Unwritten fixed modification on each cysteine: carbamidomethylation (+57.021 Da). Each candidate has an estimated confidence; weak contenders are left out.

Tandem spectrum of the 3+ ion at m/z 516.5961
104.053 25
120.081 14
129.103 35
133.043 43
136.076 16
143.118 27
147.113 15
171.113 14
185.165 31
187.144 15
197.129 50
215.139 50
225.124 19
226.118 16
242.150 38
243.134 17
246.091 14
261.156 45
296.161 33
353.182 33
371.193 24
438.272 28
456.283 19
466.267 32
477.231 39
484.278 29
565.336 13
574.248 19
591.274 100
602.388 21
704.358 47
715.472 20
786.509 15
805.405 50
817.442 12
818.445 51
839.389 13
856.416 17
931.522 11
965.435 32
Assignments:
147.113  y1
261.156  y2
477.231  y4
591.274  y5
704.358  y6
805.405  y7
965.435  y8
243.134  b2
371.193  b4
484.278  b5
129.103  y1-H2O
574.248  y5-NH3
225.124  b2-H2O
296.161  b3-H2O
353.182  b4-H2O
466.267  b5-H2O
565.336  b6-H2O
215.139  a2
456.283  a5
143.118  internal GI-CO
171.113  internal GI
242.150  internal LAG
133.043  imm(C(cam))
ID: ELAGIVCTLNSENK
Conf.: 99%
Modified residues: only the fixed ones; Monoisotopic mass: 1546.7661 Da; Error: +0.2 ppm; Explained intensity: 68%; Bond coverage: 10 of 13; Protein: THUMP domain-containing protein 1 (THUMPD1, Q9NXG2); Residues: 216-229; Organism: Homo sapiens

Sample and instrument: Source organism: Homo sapiens. Digestion protease: trypsin. Fragmentation was done with HCD.